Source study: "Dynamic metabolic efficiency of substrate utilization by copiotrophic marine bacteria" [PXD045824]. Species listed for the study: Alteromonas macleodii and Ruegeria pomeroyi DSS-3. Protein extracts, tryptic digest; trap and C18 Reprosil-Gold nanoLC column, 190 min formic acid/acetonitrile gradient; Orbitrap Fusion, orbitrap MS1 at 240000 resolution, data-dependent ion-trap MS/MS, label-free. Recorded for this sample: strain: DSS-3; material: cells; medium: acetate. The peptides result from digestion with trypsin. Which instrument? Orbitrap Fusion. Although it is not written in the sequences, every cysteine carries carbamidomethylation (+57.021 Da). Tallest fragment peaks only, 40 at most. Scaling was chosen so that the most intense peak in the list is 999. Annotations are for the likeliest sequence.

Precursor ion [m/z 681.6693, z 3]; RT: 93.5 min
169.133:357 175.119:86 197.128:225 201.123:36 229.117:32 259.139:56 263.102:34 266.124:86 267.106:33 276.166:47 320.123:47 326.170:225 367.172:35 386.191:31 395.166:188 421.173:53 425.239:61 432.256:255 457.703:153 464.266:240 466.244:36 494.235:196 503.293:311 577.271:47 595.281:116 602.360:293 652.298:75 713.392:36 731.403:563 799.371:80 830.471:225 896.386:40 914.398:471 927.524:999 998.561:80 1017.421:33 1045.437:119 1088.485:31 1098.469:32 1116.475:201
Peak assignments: PV-28 internal = 169.133, y(1) = 175.119, PV internal = 197.128, VT internal = 201.123, EV internal = 229.117, y(2)-17 = 259.139, FD internal = 263.102, b(3) = 266.124, HE internal = 267.106, y(2) = 276.166, GFD internal = 320.123, PVE internal = 326.170, a(4) = 367.172, b(4) = 395.166, TGFD internal = 421.173, PVEV internal = 425.239, y(4) = 432.256, b(9)(2+) = 457.703, y(9)(2+) = 464.266, b(5) = 494.235, y(5) = 503.293, b(6)-18 = 577.271, b(6) = 595.281, y(6) = 602.360, b(7) = 652.298, y(7)-18 = 713.392, y(7) = 731.403, b(8) = 799.371, y(8) = 830.471, b(9)-18 = 896.386, b(9) = 914.398, y(9) = 927.524, y(10) = 998.561, b(10) = 1045.437, a(11) = 1088.485, b(11)-18 = 1098.469, b(11) = 1116.475
Proposed peptide: AGHEVTGFDMAPVEVAGVTR (confidence 0.99)
Elemental formula: C88H139N25O29S; Mass error: -1.5 ppm; Explained intensity: 98%; From protein: 3-hydroxyisobutyrate dehydrogenase (mmsB-1, Q5LRB6); Species: Ruegeria pomeroyi; Measured neutral mass: 2041.986 Da; Order not fixed by the main ion series: A1-H3, G17-V18